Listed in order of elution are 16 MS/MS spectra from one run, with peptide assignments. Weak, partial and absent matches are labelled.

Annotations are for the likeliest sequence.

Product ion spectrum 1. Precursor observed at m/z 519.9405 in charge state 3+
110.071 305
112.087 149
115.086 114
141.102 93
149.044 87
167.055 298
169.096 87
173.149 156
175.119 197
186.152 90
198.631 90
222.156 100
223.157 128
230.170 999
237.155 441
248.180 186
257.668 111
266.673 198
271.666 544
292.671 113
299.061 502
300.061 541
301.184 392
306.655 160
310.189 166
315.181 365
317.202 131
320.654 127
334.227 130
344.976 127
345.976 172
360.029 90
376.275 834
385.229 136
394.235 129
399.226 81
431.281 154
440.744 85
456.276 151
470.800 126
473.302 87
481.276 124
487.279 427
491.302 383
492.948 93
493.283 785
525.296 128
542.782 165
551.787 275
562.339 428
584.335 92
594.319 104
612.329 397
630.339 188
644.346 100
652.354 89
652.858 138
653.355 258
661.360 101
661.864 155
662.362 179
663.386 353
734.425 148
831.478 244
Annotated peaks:
mz,ion
376.275,y1 +K(+229.16)
491.302,y2 +D
562.339,y3 +A
663.386,y4 +T
734.425,y5 +A
831.478,y6 +P
317.202,b1 +(+229.16)-S
473.302,b2 +R
237.155,b2++
320.654,b3++ +S(+79.97)
456.276,b2-NH3
271.666,b3-H3PO4++
315.181,b4-H3PO4++
399.226,b6-H3PO4++
542.782,b9-H3PO4++
487.279,prec-H3PO4+++
112.087,imm. R-NH3
230.170,cleaved tag
Rank 1: (+229.16)-SRS(+79.97)SPATADK(+229.16) - 90%; or (+229.16)-SRSS(+79.97)PATADK(+229.16) - 10%
The peaks do not settle the modification site.

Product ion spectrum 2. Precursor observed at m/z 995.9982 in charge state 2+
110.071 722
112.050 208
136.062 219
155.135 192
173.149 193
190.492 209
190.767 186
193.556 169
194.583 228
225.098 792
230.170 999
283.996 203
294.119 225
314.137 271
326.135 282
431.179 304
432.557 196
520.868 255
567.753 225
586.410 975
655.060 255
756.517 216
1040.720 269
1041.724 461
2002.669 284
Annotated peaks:
mz,ion
326.135,b3 +(+42.01)-EGP
Rank 1: (+42.01)-EGPAEWGPEAALGPEAVLR - 40%

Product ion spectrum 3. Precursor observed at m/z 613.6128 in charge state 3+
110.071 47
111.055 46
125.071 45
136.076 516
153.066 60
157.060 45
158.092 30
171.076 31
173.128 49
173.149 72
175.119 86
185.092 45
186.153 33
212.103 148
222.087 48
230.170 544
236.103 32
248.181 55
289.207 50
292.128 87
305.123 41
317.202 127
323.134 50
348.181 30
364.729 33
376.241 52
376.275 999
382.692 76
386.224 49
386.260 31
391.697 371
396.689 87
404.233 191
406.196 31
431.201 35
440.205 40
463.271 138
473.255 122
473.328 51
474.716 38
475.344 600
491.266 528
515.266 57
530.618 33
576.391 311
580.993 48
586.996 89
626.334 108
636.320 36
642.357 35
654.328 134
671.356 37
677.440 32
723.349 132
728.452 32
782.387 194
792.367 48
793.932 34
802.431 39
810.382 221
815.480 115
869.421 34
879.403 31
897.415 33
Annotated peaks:
mz,ion
376.275,y1 +K(+229.16)
475.344,y2 +V
576.391,y3 +T
677.440,y4 +T
317.202,b1 +(+229.16)-S
404.233,b2 +S
491.266,b3 +S
654.328,b4 +Y
386.224,b2-H2O
473.255,b3-H2O
636.320,b4-H2O
723.349,b5-H3PO4
810.382,b6-H3PO4
897.415,b7-H3PO4
289.207,a1
376.241,a2
463.271,a3
626.334,a4
136.076,imm. Y
230.170,cleaved tag
Rank 1: (+229.16)-SSSYS(+79.97)SSS(+79.97)TTVK(+229.16) - 45%; or (+229.16)-SSSYSS(+79.97)SS(+79.97)TTVK(+229.16) - 20%; or (+229.16)-SSSYSSS(+79.97)S(+79.97)TTVK(+229.16) - 20%
The peaks do not settle the modification site.

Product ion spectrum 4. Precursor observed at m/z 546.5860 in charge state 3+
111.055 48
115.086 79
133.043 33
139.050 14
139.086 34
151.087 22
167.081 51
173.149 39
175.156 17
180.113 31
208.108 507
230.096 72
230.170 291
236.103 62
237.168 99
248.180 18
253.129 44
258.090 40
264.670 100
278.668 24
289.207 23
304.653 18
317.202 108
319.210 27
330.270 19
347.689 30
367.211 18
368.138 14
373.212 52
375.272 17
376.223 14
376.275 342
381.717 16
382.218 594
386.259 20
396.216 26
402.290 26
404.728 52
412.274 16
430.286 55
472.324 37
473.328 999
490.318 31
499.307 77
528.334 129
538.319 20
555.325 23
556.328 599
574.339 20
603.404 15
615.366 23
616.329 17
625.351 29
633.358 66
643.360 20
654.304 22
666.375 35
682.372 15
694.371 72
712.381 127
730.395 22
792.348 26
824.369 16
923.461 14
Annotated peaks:
mz,ion
376.275,y1 +K(+229.16)
473.328,y2 +P
237.168,y2++
633.358,y3 +C(+57.02)
317.202,b1 +(+229.16)-S
430.286,b2 +L
654.304,b4 +S(+79.97)G
616.329,y3-NH3
412.274,b2-H2O
499.307,b3-H3PO4
556.328,b4-H3PO4
643.360,b5-H3PO4
289.207,a1
402.290,a2
230.096,int. PC(+57.02)-CO
258.090,int. PC(+57.02)
133.043,imm. C(cam)
230.170,cleaved tag
Rank 1: (+229.16)-SLS(+79.97)GSS(+79.97)PC(+57.02)PK(+229.16) - 90%; or (+229.16)-SLSGS(+79.97)S(+79.97)PC(+57.02)PK(+229.16) - 5%
The peaks do not settle the modification site.

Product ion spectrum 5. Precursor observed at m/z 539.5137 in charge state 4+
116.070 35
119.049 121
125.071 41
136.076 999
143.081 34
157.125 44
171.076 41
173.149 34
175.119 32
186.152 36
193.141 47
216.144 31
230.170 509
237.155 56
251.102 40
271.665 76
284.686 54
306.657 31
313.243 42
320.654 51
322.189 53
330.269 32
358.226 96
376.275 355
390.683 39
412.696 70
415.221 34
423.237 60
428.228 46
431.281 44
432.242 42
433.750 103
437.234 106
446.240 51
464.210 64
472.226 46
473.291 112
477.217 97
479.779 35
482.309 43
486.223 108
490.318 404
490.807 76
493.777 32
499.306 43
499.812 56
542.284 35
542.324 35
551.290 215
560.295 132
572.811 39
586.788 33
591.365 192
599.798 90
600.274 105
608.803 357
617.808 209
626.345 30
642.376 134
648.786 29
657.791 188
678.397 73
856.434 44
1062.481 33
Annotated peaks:
mz,ion
376.275,y1 +K(+229.16)
490.318,y2 +N
591.365,y3 +T
678.397,y4 +S
237.155,b2++ +(+229.16)-SR
320.654,b3++ +S(+79.97)
486.223,b6++ +TTE
600.274,b8++ +LD
657.791,b9++ +D
473.291,y2-NH3
542.324,b3-H3PO4
271.665,b3-H3PO4++
322.189,b4-H3PO4++
412.696,b5-H2O++
437.234,b6-H3PO4++
477.217,b6-H2O++
493.777,b7-H3PO4++
551.290,b8-H3PO4++
608.803,b9-H3PO4++
648.786,b9-H2O++
251.102,int. YS
136.076,imm. Y
230.170,cleaved tag
Rank 1: (+229.16)-SRS(+79.97)TTELDDYSTNK(+229.16) - 70%; or (+229.16)-S(+79.97)RSTTELDDYSTNK(+229.16) - 25%
The peaks do not settle the modification site.

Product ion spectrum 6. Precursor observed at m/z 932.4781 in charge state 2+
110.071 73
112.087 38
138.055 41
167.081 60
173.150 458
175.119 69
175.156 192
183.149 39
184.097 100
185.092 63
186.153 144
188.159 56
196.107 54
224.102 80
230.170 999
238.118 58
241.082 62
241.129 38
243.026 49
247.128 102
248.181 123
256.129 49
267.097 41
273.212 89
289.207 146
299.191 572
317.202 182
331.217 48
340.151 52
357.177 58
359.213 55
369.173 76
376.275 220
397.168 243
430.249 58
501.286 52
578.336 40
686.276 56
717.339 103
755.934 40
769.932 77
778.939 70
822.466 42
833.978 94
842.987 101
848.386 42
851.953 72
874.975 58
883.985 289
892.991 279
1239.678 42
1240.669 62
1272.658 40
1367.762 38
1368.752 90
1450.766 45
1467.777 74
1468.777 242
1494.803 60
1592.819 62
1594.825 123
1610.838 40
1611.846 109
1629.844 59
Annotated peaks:
mz,ion
175.119,y1 +R
331.217,y2 +R
1467.777,y9
397.168,b1 +(+229.16)-S(+79.97)
1450.766,y9-NH3
369.173,a1
112.087,imm. R-NH3
230.170,cleaved tag
Rank 1: (+229.16)-S(+79.97)K(+229.16)EQLLS(+79.97)ERR - 15%; or (+229.16)-TGS(+79.97)SFGK(+229.16)NSERR - 10%
The evidence is split between these peptides.

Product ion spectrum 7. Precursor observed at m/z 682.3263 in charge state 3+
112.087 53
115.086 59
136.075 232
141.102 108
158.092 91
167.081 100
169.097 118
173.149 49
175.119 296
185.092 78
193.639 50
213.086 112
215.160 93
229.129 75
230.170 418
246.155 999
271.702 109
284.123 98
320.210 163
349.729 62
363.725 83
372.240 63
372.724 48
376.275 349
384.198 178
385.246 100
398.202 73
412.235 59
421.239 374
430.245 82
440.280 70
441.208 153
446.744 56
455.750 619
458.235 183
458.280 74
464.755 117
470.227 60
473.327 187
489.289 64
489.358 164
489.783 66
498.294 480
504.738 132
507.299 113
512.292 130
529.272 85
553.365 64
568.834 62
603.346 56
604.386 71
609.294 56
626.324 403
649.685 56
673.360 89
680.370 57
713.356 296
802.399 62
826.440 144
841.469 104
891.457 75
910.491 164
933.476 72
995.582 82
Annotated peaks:
mz,ion
175.119,y1 +R
246.155,y2 +A
458.235,y4 +PD
529.272,y5 +A
626.324,y6 +P
713.356,y7 +S
826.440,y8 +L
193.639,b1++ +(+229.16)-R
470.227,b6++
158.092,y1-NH3
229.129,y2-NH3
441.208,y4-NH3
609.294,y6-NH3
440.280,b2-NH3
553.365,b3-NH3
320.210,b4-H3PO4++
363.725,b5-H3PO4++
841.469,b6-H3PO4
421.239,b6-H3PO4++
504.738,b7-H3PO4++
141.102,int. PA-CO
167.081,int. SP-H2O
169.097,int. PA
185.092,int. SP
213.086,int. PD
284.123,int. APD
112.087,imm. R-NH3
230.170,cleaved tag
Rank 1: (+229.16)-RALS(+79.97)SDS(+79.97)ILSPAPDAR - 90%; or (+229.16)-RALSS(+79.97)DS(+79.97)ILSPAPDAR - 5%
The peaks do not settle the modification site.

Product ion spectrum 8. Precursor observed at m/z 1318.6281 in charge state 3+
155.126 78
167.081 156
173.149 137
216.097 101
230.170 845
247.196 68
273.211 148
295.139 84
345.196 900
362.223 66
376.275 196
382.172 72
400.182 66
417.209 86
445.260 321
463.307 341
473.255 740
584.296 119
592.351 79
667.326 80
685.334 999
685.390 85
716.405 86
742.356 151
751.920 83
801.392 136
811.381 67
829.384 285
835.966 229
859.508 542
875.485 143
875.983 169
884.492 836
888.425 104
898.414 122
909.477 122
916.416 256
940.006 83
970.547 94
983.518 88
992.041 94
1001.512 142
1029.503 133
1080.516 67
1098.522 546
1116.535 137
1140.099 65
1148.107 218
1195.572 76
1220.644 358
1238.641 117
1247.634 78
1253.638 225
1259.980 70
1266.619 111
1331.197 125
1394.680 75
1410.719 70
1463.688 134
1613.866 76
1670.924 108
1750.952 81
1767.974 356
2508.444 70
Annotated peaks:
mz,ion
376.275,y1 +K(+229.16)
463.307,y2 +S
592.351,y3 +E
859.508,y6 +PGL
716.405,y11++
751.920,y12++ +A
1670.924,y14 +PA
835.966,y14++
1767.974,y15 +P
884.492,y15++
992.041,y17++ +SQ
1148.107,y20++ +PSQ
345.196,b1 +(+229.16)-D
473.255,b2 +Q
685.334,b4 +PD
742.356,b5 +G
829.384,b6 +S
916.416,b7 +S
1029.503,b8 +L
970.547,y7-H2O
1750.952,y15-NH3
875.485,y15-H2O++
875.983,y15-NH3++
940.006,y16-NH3++
983.518,y17-NH3++
667.326,b4-H2O
811.381,b6-H2O
898.414,b7-H2O
1098.522,b9-H3PO4
1195.572,b10-H3PO4
1266.619,b11-H3PO4
1394.680,b12-H3PO4
445.260,a2
801.392,a6
888.425,a7
1001.512,a8
216.097,int. SQ
400.182,int. PSQS
230.170,cleaved tag
Rank 1: (+229.16)-DQPDGSSLS(+79.97)PAQS(+79.97)PSQSQPPAASSLREPGLESK(+229.16) - 90%

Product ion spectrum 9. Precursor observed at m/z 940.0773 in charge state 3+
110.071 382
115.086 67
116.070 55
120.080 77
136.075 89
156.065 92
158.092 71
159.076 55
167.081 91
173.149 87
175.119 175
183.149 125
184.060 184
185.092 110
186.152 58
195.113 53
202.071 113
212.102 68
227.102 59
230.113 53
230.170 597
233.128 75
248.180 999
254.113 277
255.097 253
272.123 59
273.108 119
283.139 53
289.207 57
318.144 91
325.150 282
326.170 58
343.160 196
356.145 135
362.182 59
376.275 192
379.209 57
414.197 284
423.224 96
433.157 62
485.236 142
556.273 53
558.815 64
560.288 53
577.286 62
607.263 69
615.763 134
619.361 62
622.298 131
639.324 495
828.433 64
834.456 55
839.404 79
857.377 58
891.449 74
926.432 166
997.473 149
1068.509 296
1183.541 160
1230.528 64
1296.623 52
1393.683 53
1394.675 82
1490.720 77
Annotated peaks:
mz,ion
376.275,y1 +K(+229.16)
619.361,y4 +GGE
834.456,y7 +GSA
185.092,b2 +(+42.01)-AA
272.123,b3 +S
343.160,b4 +A
414.197,b5 +A
485.236,b6 +A
556.273,b7 +A
167.081,b2-H2O
254.113,b3-H2O
325.150,b4-H2O
212.102,int. GPG
230.113,int. ASA
230.170,cleaved tag
Rank 1: (+42.01)-AASAAAASAAAAS(+79.97)AASGS(+79.97)PGPGEGSAGGEK(+229.16) - 25%; or (+42.01)-AASAAAASAAAASAAS(+79.97)GS(+79.97)PGPGEGSAGGEK(+229.16) - 25%; or (+42.01)-AASAAAAS(+79.97)AAAASAASGS(+79.97)PGPGEGSAGGEK(+229.16) - 15%; or (+42.01)-AASAAAASAAAAS(+79.97)AAS(+79.97)GSPGPGEGSAGGEK(+229.16) - 5%
The peaks do not settle the modification site.

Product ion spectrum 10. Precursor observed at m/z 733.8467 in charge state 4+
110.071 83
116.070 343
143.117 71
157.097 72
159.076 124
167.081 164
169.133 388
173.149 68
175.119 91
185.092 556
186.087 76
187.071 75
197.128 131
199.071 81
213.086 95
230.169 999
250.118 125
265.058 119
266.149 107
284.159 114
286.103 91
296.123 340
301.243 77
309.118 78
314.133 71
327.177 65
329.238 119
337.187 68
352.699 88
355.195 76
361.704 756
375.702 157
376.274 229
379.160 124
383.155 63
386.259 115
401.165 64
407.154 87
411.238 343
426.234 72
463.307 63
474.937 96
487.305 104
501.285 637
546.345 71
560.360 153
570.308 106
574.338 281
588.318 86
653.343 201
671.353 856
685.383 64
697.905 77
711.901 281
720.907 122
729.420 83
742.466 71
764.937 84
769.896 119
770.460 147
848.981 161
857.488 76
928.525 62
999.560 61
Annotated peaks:
mz,ion
116.070,y1 +P
329.238,b1 +(+229.16)-V
386.259,b2 +G
501.285,b3 +D
588.318,b4 +S
769.896,b10++
185.092,y2-H3PO4
265.058,y2-H2O
314.133,y3-H3PO4
401.165,y4-H3PO4
570.308,b4-H2O
671.353,b5-H3PO4
720.907,b10-H3PO4++
301.243,a1
266.149,int. PVS-H2O
284.159,int. PVS
355.195,int. PVSA
426.234,int. PVSAA
574.338,int. SEK(+229.16)
770.460,int. PVSEK(+229.16)
230.169,cleaved tag
Rank 1: (+229.16)-VGDST(+79.97)PVSEK(+229.16)PVSAAVDANASES(+79.97)P - 80%

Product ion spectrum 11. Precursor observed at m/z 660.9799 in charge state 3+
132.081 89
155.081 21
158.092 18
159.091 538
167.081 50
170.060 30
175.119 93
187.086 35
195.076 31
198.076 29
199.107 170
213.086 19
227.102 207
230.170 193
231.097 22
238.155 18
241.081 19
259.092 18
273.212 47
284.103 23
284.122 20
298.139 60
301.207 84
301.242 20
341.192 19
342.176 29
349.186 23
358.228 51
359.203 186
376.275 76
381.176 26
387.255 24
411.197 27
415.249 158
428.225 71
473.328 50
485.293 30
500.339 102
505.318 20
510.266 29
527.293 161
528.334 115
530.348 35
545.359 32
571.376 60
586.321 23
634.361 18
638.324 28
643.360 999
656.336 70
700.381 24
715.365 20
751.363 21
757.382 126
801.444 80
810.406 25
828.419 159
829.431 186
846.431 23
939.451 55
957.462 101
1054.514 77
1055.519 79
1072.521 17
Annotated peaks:
mz,ion
175.119,y1 +R
359.203,y3 +PS
301.207,b1 +(+229.16)-A
358.228,b2 +G
415.249,b3 +G
528.334,b4 +L
643.360,b5 +D
829.431,b6 +W
158.092,y1-NH3
341.192,y3-H2O
342.176,y3-NH3
428.225,y4-H3PO4
527.293,y5-H3PO4
656.336,y6-H3PO4
757.382,y7-H3PO4
828.419,y8-H3PO4
957.462,y9-H3PO4
1054.514,y10-H3PO4
273.212,a1
387.255,a3
500.339,a4
801.444,a6
199.107,int. PE-CO
213.086,int. TE-H2O
227.102,int. PE
231.097,int. TE
298.139,int. PEA
159.091,imm. W
230.170,cleaved tag
1055.519,y10-H3PO4 isotope
Rank 1: (+229.16)-AGGLDWPEATEVS(+79.97)PSR - 99%

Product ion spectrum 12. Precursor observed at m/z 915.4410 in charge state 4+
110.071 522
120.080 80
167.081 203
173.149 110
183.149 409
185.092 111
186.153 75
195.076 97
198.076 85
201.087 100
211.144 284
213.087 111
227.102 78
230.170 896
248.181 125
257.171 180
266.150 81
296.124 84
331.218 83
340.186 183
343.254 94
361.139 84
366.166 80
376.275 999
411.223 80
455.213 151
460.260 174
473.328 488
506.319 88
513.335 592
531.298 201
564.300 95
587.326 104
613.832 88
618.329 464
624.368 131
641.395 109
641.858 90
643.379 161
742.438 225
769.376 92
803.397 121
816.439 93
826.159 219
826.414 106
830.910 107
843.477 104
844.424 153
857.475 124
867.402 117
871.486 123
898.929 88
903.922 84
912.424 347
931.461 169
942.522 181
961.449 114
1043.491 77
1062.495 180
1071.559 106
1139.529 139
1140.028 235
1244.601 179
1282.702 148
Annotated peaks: no assignments
Rank 1: unidentified

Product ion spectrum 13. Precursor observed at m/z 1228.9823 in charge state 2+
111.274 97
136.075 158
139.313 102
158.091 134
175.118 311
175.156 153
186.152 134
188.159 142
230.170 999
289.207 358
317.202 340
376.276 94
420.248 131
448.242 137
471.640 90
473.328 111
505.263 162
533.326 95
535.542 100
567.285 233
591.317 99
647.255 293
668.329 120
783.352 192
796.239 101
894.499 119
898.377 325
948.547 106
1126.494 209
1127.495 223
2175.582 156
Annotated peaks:
mz,ion
175.118,y1 +R
567.285,y5
317.202,b1 +(+229.16)-S
448.242,b2 +M
505.263,b3 +G
668.329,b4 +Y
783.352,b5 +D
898.377,b6 +D
1126.494,b8 +LD
158.091,y1-NH3
289.207,a1
420.248,a2
136.075,imm. Y
230.170,cleaved tag
1127.495,b8 isotope
Rank 1: (+229.16)-SMGYDDLDY(+79.97)GMMSDYGTAR - 40%; or (+229.16)-SMGYDDLDYGMMS(+79.97)DYGTAR - 30%; or (+229.16)-SMGYDDLDYGMMSDY(+79.97)GTAR - 20%; or (+229.16)-SMGYDDLDYGMMSDYGT(+79.97)AR - 5%
The peaks do not settle the modification site.

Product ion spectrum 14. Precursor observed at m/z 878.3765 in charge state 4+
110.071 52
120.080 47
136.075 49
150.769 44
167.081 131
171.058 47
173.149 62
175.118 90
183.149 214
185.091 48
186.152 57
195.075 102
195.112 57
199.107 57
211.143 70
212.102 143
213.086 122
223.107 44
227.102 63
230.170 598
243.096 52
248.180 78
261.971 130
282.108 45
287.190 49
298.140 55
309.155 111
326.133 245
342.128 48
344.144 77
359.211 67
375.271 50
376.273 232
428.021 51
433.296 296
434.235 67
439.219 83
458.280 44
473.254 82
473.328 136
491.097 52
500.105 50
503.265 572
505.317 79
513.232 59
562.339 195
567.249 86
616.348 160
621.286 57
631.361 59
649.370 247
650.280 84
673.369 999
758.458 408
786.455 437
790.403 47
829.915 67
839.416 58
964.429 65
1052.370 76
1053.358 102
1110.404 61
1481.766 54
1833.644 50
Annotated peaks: no assignments
Rank 1: unassigned

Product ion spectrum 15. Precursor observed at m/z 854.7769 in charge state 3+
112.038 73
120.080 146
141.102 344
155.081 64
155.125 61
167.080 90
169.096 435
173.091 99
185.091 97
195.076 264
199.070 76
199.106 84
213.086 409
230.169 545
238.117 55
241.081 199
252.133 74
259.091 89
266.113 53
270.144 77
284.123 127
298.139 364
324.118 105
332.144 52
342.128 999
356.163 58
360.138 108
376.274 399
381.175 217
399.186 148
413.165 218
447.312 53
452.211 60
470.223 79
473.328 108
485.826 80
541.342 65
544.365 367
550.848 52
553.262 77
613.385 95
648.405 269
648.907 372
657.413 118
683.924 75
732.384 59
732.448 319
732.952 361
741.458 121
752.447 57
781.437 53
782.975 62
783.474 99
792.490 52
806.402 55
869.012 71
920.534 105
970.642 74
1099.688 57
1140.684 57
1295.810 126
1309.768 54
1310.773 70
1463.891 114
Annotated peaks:
mz,ion
376.274,y1 +K(+229.16)
447.312,y2 +A
544.365,y3 +P
781.437,y10++
259.091,b2 +(+42.01)-SE
360.138,b3 +T
613.385,y4-H3PO4
970.642,y5-H3PO4
485.826,y5-H3PO4++
1099.688,y6-H3PO4
1295.810,y8-H3PO4
648.405,y8-H3PO4++
683.924,y9-H3PO4++
1463.891,y10-H3PO4
732.448,y10-H3PO4++
782.975,y11-H3PO4++
869.012,y13-H3PO4++
241.081,b2-H2O
342.128,b3-H2O
413.165,b4-H2O
332.144,a3
252.133,int. TAP-H2O
270.144,int. TAP
298.139,int. PAE
399.186,int. ETAP
470.223,int. PAETA
230.169,cleaved tag
648.907,y8-H3PO4++ isotope
732.952,y10-H3PO4++ isotope
783.474,y11-H3PO4++ isotope
Rank 1: (+42.01)-SETAPAETATPAPVEK(+229.16)S(+79.97)PAK(+229.16) - 99%

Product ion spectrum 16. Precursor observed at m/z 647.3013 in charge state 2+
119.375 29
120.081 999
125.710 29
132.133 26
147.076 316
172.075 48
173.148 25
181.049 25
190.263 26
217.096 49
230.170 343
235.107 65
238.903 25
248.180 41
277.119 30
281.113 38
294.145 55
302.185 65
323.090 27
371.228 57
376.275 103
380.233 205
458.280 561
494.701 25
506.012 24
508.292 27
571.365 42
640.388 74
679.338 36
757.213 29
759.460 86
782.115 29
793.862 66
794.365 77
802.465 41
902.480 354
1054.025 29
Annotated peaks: no assignments
Rank 1: not identified

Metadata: Sample organism: Homo sapiens. Experimental condition: strain: HuCCT1; material: biliary tract cancer cells; extract: IMAC phosphopeptide enrichment. Cleavage enzyme: trypsin. Instrument used: Q Exactive.